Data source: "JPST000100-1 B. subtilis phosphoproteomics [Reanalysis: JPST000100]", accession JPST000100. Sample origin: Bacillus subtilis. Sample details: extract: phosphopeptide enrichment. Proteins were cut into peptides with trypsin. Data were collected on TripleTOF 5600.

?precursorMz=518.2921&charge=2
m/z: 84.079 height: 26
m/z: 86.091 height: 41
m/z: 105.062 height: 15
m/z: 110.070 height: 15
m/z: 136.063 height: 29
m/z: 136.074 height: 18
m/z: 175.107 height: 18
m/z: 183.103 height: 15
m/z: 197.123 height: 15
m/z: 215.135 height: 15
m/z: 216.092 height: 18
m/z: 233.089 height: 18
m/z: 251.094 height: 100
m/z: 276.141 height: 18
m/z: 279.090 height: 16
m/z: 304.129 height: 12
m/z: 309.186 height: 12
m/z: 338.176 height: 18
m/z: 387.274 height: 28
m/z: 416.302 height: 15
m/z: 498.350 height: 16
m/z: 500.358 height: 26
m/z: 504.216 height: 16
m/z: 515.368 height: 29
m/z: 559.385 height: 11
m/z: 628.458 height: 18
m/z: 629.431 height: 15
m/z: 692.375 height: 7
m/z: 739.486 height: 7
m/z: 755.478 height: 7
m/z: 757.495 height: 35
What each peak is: 416.302 -> y3 +LRK | 515.368 -> y4 +V | 628.458 -> y5 +I | 757.495 -> y6 +E | 739.486 -> y6-H2O | 84.079 -> imm K-NH3 | 136.074 -> imm Y
Sequence: DYEIVLRK, near certain
PTMs: none
Chemical formula: C47H78N12O14
Calculated mass: 1034.5760 Da
Explained intensity: 23%
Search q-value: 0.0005
Residues whose order the peaks leave open: D1-Y2, L6-K8